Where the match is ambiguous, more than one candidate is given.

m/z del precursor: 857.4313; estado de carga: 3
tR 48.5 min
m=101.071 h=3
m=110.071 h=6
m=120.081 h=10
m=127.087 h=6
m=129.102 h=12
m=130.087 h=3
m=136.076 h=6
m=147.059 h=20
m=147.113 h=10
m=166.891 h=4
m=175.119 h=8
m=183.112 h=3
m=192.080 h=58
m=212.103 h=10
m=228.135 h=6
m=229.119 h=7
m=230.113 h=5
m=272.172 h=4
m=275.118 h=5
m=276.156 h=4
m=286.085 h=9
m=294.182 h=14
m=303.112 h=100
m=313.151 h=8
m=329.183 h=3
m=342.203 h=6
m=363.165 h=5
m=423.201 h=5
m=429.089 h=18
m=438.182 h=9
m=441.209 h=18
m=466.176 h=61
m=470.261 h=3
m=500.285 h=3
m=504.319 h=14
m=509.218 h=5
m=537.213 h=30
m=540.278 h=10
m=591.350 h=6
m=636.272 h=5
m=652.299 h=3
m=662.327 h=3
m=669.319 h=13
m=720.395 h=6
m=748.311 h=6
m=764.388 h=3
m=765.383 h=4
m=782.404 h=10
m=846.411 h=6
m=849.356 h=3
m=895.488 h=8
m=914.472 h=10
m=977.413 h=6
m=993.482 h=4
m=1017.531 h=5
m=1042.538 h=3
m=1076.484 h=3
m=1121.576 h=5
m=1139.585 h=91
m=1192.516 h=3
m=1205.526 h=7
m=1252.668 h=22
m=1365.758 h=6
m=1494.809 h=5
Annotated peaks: 147.113: y1 +K, 294.182: y2 +F, 504.319: y4 +PI, 591.350: y5 +S, 720.395: y6 +E, 914.472: y8 +GH, 1042.538: y9 +Q, 1139.585: y10 +P, 1252.668: y11 +L, 1365.758: y12 +I, 1494.809: y13 +E, 1017.531: y18++, 303.112: b2 +[Carbamyl]-MQ, 466.176: b3 +Y, 537.213: b4 +A, 748.311: b6 +PN, 849.356: b7 +T, 977.413: b8 +Q, 1076.484: b9 +V, 1205.526: b10 +E, 129.102: y1-H2O, 130.087: y1-NH3, 1121.576: y10-H2O, 286.085: b2-NH3, 147.059: a1, 275.118: a2, 438.182: a3, 509.218: a4, 212.103: PN internal, 228.135: QV internal, 229.119: VE internal, 230.113: TQ internal, 313.151: PNT internal, 329.183: TQV internal, 342.203: VEI internal, 363.165: QYA internal, 441.209: PNTQ internal, 470.261: QVEI internal, 540.278: PNTQV internal, 636.272: PQGHES internal, 669.319: PNTQVE internal, 101.071: immonium Q, 110.071: immonium H, 120.081: immonium F, 136.076: immonium Y
Leading candidate: [Carbamyl]-MQYAPNTQVEILPQGHESPIFK
How sure: 99%
Not ruled out: -
Formula: C115H176N30O35S
Monoisotopic mass: 2569.2635 Da
Precursor mass error: +3.3 ppm
Matched intensity: 79%
Bond coverage: 17 of 21
From protein: Macrophage-capping protein (CAPG, P40121)
Position in protein: 320-341
Order taken from the database: M1-Q2, P5-N6, G15-H16, P19-I20

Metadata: The sample is from Homo sapiens. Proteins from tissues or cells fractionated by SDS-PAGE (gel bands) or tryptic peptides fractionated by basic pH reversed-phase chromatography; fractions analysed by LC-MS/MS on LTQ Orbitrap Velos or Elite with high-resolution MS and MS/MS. Proteins were digested with trypsin. Fragmentation was done with HCD.